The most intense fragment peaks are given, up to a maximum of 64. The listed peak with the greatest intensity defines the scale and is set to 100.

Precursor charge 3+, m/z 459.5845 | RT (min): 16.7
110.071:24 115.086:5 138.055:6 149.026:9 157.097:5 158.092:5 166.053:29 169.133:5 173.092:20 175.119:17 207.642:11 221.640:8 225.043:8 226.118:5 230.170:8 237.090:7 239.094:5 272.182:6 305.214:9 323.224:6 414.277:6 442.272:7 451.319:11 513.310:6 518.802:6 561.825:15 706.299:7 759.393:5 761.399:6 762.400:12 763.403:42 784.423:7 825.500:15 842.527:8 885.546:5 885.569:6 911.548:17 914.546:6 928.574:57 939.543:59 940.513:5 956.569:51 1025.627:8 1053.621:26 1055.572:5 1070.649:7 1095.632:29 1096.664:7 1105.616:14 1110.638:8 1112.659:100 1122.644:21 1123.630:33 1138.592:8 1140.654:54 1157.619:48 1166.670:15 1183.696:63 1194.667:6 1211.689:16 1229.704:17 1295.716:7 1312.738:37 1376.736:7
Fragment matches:
m/z 166.053: y1
m/z 173.092: y2-CH4SO
m/z 237.090: y2
m/z 305.214: tag ion
m/z 518.802: b6-NH3(2+)
m/z 561.825: b7-H2O(2+)
m/z 825.500: b4-NH3
m/z 842.527: b4
m/z 928.574: a5
m/z 939.543: b5-NH3
m/z 956.569: b5
m/z 1025.627: a6
m/z 1053.621: b6
m/z 1112.659: a7
m/z 1122.644: b7-H2O
m/z 1123.630: b7-NH3
m/z 1140.654: b7
m/z 1183.696: a8
m/z 1194.667: b8-NH3
m/z 1211.689: b8
m/z 1376.736: parent
Possible peptides: {"[+304.2071]-RRPQNPSAM[+15.9949]": "98%"}
Molecular formula: C50[13C]7H98N18[15N]2O17S | Monoisotopic mass: 1375.7315 Da | Mass error: +0.1 ppm | Matched intensity: 56% | Bond coverage: 5 of 8 | Protein's organism: Mus musculus | Observed mass: 1375.732 Da

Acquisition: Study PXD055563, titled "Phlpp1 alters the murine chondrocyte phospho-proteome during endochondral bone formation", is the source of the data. Species of origin: Mus musculus. Sample conditions: material: chondrocytes; extract: total protein (unenriched); fraction: 05. Proteolytic enzyme: trypsin. The mass spectrometer used for acquisition was Orbitrap Fusion Lumos.